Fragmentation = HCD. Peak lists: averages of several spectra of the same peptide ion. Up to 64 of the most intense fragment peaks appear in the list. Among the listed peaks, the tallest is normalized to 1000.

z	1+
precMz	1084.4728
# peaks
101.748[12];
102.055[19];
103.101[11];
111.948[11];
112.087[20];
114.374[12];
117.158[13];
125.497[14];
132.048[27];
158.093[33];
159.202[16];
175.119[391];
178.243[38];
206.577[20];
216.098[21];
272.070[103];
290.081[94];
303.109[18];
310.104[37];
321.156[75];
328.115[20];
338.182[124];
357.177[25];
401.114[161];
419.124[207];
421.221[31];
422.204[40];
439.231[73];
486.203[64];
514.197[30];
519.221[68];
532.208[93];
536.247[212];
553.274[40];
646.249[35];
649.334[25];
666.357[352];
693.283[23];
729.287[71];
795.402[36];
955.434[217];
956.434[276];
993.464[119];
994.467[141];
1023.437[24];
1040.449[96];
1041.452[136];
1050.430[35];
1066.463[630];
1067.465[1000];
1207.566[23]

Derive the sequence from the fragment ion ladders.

With m/z 1084.4728 and charge 1+, the precursor has a neutral mass of 1083.466 Da.

The y ions, taken from the C-terminus, build up from water plus a proton (19.018):
y1 175.119: +156.101 = R
y2 338.182: +163.063 = Y
y3 439.231: +101.049 = T
y4 553.274: +114.043 = N
y5 666.357: +113.083 = L/I
y6 795.402: +129.045 = E
y(n) 955.434: +160.032 = a gap that fits C + G (order open)
Remaining mass between the last y ion and MH+: 129.04 = E

b ladder from the N-terminus, baseline proton = 1.007:
b2 290.081: +289.074 = a gap that fits C + W (order open)
b3 419.124: +129.043 = E
b4 532.208: +113.084 = L/I
b5 646.249: +114.041 = N
End of the b ladder to MH+ - H2O: 420.21 = a gap, not read here

The steps fix E(160.032 Da)ELNTYR, where a mass stands for residues that they leave open. Read L as L or I.

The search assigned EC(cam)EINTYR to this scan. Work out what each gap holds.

160.032 Da is C(cam), whose residues add up to 160.031.
Total: 1083.466 Da calculated, 1083.466 Da from the precursor.

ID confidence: almost certain
Identified fragments: 175.12 = y1 | 338.18 = y2 | 439.23 = y3 | 553.27 = y4 | 666.36 = y5 | 795.40 = y6 | 955.43 = y7 | 290.08 = b2 | 419.12 = b3 | 532.21 = b4 | 646.25 = b5 | 421.22 = y3-H2O | 536.25 = y4-NH3 | 649.33 = y5-NH3 | 514.20 = b4-H2O | 729.29 = b6-H2O | 102.06 = a1 | 1066.46 = precursor-H2O | 216.10 = internal NT | 357.18 = internal EIN | 112.09 = immonium R-NH3